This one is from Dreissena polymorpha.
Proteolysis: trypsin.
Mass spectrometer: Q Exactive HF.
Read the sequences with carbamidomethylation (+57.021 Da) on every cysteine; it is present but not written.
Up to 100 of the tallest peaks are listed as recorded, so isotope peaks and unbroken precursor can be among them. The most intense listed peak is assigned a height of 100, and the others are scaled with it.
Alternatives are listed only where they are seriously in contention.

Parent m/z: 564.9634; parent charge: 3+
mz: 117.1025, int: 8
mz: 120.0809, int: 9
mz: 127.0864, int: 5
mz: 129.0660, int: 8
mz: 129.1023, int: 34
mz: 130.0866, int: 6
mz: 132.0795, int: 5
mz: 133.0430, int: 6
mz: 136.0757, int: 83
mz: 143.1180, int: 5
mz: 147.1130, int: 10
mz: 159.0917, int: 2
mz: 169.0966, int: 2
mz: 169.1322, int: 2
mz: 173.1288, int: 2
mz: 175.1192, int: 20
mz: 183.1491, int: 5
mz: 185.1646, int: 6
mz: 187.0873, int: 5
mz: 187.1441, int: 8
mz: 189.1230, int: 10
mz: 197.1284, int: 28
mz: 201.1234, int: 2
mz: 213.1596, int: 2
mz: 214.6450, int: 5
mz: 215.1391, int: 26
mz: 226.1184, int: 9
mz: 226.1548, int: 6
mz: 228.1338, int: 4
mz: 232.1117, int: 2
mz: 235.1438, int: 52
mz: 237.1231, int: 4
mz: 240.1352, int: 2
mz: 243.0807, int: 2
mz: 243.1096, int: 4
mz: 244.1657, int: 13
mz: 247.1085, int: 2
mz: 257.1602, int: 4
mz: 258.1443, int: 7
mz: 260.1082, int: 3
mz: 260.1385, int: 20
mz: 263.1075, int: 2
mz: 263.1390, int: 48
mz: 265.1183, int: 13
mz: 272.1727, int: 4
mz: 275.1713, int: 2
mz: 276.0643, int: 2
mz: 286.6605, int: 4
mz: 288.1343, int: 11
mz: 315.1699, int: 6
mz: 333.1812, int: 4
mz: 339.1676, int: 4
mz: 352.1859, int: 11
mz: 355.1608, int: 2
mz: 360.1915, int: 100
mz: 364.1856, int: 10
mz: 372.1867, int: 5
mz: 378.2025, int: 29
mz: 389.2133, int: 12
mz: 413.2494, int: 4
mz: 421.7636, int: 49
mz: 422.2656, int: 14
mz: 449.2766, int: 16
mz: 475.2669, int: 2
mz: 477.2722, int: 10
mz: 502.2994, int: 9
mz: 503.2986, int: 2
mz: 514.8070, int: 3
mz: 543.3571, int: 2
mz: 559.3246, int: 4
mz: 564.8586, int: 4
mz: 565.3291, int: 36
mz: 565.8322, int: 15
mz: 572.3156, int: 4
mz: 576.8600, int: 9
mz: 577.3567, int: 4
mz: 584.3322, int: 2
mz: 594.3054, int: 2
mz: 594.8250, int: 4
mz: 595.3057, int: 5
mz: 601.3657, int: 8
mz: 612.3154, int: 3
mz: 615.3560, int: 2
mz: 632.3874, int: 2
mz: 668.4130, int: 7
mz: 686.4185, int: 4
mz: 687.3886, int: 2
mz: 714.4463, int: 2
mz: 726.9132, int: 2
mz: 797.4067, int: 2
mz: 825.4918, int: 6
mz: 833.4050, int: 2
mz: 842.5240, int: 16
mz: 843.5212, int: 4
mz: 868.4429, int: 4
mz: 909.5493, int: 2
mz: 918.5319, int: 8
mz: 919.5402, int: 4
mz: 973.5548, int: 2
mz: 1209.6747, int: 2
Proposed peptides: {"VCDGTNKGFIVINQK": "probable"}
Share of listed intensity explained: 14%; Bond coverage: 9 of 14; Order not fixed by the main ion series: D3-K7, G8-F9
Interpreted peaks:
m/z 129.1023: y1-H2O
m/z 389.2133: y3
m/z 147.1130: y1
m/z 120.0809: imm F
m/z 502.2994: y4
m/z 601.3657: y5
m/z 918.5319: y8
m/z 258.1443: y2-NH3
m/z 130.0866: y1-NH3
m/z 133.0430: imm C(cam)
m/z 372.1867: y3-NH3
m/z 919.5402: y8 iso1
m/z 257.1602: y2-H2O
m/z 260.1082: b2
m/z 232.1117: a2
m/z 584.3322: y5-NH3
m/z 503.2986: y4 iso1
m/z 275.1713: y2
m/z 714.4463: y6
m/z 797.4067: y14²⁺